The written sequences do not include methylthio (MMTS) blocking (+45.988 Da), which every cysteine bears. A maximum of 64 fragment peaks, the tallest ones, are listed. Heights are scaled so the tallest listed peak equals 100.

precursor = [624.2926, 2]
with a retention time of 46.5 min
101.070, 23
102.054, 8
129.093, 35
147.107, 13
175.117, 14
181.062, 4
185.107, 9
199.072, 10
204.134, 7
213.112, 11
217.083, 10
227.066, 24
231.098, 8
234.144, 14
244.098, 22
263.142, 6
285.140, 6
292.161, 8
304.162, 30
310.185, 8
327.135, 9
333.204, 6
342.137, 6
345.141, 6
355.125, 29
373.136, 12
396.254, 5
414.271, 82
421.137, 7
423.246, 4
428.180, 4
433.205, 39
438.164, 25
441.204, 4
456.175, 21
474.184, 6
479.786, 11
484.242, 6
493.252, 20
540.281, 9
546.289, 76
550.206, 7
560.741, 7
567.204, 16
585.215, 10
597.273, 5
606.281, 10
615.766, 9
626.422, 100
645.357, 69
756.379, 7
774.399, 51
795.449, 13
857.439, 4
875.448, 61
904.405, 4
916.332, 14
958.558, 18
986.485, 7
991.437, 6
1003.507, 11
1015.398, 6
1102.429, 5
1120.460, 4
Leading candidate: EDQTEVLEER [99%]
Calculated monoisotopic mass: 1246.5677 Da; Share of listed intensity explained: 49%; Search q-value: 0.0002; Neutral mass: 1246.571 Da
Ions assigned: y1 = 175.117 | y2 = 304.162 | y3 = 433.205 | y4 = 546.289 | y5 = 645.357 | y6 = 774.399 | y7 = 875.448 | y8 = 1003.507 | b3 = 373.136 | b4 = 474.184 | y7-H2O = 857.439 | y8-NH3 = 986.485 | y8-H2O++ = 493.252 | b2-H2O = 227.066 | b3-H2O = 355.125 | b4-H2O = 456.175 | b5-H2O = 585.215 | a1 = 102.054 | a2 = 217.083 | a3 = 345.141 | internal-TE = 231.098 | Q immonium = 101.070

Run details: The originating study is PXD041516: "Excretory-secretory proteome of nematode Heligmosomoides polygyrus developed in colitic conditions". Sample: Heligmosomoides polygyrus bakeri. Recorded for this sample: material: excretory-secretory products; time: L4 stage (6 days post infection). The peptides come from proteins digested with trypsin. Instrument = LTQ Orbitrap Elite.